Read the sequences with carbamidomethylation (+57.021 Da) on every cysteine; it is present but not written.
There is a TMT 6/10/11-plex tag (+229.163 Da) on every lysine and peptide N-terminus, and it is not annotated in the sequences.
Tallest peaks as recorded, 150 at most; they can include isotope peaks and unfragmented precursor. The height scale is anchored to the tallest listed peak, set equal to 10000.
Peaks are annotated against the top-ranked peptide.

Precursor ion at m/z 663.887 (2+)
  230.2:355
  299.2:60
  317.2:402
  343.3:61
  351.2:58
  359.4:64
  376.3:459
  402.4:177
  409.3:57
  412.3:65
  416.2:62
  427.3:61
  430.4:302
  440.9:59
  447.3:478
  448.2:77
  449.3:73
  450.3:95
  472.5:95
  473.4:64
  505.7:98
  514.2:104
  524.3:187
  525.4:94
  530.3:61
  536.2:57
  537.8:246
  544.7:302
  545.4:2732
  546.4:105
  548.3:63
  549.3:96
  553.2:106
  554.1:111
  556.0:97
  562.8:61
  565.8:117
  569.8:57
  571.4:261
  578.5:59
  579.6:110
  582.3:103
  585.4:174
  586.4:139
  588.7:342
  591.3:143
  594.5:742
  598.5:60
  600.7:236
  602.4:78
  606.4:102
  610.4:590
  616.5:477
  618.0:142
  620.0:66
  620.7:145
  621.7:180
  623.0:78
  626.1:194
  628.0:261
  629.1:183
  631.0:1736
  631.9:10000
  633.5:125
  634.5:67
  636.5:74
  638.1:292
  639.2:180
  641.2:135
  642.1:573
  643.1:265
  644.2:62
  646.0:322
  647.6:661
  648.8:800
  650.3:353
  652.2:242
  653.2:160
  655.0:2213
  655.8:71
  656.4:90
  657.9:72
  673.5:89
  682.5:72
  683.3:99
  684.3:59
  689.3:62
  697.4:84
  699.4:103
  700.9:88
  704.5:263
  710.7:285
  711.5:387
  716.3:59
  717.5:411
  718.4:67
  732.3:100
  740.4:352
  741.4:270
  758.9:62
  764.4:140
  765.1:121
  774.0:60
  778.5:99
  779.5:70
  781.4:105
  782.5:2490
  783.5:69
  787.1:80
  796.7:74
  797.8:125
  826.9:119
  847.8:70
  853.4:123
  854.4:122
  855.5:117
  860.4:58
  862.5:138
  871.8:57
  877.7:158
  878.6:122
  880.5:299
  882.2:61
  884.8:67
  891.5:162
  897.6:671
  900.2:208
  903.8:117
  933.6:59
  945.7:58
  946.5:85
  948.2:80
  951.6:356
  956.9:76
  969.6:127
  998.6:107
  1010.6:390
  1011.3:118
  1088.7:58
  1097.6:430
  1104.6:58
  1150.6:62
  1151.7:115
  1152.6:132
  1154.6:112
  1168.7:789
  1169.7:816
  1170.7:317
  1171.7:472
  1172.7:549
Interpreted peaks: 376.3 = y1, 447.3 = y2, 610.4 = y3, 711.5 = y4, 782.5 = y5, 897.6 = y6, 1010.6 = y7, 317.2 = b1, 545.4 = b3, 616.5 = b4, 717.5 = b5, 951.6 = b7, 655.0 = parent-H2O^2+, 448.2 = y2 isotope, 546.4 = b3 isotope, 718.4 = b5 isotope, 783.5 = y5 isotope
Rank 1: SIDATYAK (prob. 0.99)
Modified residues: only the fixed ones
Formula: C54[13C]8H101N11[15N]2O18
Monoisotopic mass: 1325.7597 Da
Neutral mass: 1325.759 Da
Residues whose order the peaks leave open: none

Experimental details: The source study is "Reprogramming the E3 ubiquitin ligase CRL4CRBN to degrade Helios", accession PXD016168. Material from Homo sapiens was analysed. Sample conditions: run type: fraction series; strain: Jurkat; material: cells; health: T-cell acute lymphoblastic leukemia cell line; time: 4 hours; tmt channels: vehicle (DMSO) x3, ALV1 1 µM, ALV2 1 µM; fraction: 22. Proteolytic enzyme: trypsin. Spectra from Orbitrap Fusion Lumos, fragmentation method CID. MS2 resolution: low (0.5 m/z tolerance).